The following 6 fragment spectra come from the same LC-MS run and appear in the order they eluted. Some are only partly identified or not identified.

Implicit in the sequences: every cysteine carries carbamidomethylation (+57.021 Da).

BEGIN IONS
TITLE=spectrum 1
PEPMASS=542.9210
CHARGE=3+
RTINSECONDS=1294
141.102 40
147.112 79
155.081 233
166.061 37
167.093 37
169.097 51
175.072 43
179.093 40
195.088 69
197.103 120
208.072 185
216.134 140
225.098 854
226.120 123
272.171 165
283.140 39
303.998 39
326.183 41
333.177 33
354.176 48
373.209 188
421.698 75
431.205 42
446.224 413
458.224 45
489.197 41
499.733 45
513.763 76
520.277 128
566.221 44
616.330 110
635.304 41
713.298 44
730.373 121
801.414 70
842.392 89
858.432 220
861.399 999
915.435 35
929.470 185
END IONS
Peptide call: DSEEKPVPEENPEK, weak, 60%
Labelled peaks:
mz,ion
147.112,y1
175.072,a2
373.209,y3
421.698,y7 2+
842.392,y7
Likely interfering peptide: SHPEDFPEK [z=2] - b2 225.098, y4 520.277, b5 566.221, y5 635.304, y7 861.399

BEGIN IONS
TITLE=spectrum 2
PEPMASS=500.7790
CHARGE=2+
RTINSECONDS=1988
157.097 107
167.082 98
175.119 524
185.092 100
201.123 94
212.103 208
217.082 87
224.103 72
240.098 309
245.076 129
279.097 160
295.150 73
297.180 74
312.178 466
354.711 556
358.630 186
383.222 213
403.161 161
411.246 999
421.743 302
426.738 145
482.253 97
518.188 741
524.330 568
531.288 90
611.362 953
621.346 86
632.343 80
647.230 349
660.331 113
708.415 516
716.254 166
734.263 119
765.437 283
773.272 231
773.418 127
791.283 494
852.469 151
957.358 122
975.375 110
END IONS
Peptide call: SAPLM(ox)AAPVK, weak, 60%
Labelled peaks:
mz,ion
421.743,y8 2+
632.343,y6

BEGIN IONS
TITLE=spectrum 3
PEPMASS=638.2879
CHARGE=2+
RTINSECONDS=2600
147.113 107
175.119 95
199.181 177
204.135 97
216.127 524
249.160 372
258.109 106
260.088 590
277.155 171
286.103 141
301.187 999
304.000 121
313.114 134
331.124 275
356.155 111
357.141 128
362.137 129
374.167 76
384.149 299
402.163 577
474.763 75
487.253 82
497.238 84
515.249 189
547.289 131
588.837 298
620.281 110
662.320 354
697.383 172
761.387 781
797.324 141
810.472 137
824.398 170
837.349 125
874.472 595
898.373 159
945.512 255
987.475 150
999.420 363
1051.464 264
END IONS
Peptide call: IYTTCADFER, strong, 90%
Matched intensity: 13%; Bonds covered: 4 of 9; Residues the ladder does not order: I1-Y2, C5-E9
Labelled peaks:
mz,ion
175.119,y1
249.160,a2
277.155,b2
797.324,y6
898.373,y7
999.420,y8

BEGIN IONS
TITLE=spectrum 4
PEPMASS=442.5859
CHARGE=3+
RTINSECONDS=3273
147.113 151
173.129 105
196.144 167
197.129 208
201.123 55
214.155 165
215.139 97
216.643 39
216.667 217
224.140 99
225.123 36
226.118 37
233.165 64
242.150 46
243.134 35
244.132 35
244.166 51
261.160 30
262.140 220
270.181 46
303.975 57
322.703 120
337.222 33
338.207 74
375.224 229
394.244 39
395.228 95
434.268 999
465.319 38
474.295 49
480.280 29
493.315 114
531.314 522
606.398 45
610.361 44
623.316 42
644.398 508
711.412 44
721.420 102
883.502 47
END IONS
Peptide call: LESIATTLVNHK, strong, 90%
Matched intensity: 9%; Bonds covered: 5 of 11; Residues the ladder does not order: L1-E2, S3-I4, A5-T6, L8-H11
Labelled peaks:
mz,ion
147.113,y1
215.139,a2
225.123,b2-H2O
243.134,b2
610.361,y5
711.412,y6
883.502,y8

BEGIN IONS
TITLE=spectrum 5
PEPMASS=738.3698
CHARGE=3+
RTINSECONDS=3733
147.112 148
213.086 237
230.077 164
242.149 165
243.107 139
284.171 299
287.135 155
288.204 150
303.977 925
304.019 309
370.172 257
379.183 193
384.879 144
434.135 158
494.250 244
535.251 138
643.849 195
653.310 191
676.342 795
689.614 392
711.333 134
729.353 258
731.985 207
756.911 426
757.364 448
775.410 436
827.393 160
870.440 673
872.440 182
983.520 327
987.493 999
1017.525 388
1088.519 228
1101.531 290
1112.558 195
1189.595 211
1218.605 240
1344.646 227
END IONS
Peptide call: QRQENTIIENPDVPQEFR, strong, 90%
Matched intensity: 47%; Bonds covered: 7 of 17; Residues the ladder does not order: Q1-T6, P11-D12, P14-R18
Labelled peaks:
mz,ion
213.086,int(PD)
370.172,b6-H2O 2+
379.183,b6 2+
494.250,y8 2+
676.342,y5
711.333,b12-NH3 2+
757.364,b6
775.410,y6
870.440,b7
872.440,y7-H2O
983.520,b8
987.493,y8
1101.531,y9
1112.558,b9

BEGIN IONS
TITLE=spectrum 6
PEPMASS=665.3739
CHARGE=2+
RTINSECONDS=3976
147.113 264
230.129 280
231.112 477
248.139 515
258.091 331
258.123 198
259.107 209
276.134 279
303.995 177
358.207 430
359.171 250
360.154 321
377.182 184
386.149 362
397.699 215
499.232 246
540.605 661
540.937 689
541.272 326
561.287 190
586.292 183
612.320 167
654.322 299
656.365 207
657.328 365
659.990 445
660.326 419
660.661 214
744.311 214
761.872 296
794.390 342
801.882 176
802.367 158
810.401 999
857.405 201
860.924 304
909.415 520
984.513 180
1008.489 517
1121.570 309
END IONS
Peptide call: QNNTAIESVILK, weak, 60%
Labelled peaks:
mz,ion
147.113,y1
656.365,p-H2O 2+
Likely interfering peptide: QFTPCQLLVDHANNPNK [z=3] - b2 276.134, y3 358.207, b3 377.182, y5 586.292, y6 657.328, y7 794.390, y8 909.415, y9 1008.489, y10 1121.570

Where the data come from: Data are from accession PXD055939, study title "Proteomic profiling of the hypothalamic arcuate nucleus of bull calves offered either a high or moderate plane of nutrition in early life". Source organism: Bos taurus. Conditions of this sample: material: hypothalamic arcuate nucleus. Proteins were subjected to digestion with trypsin. Run on Q Exactive HF, fragmented with HCD.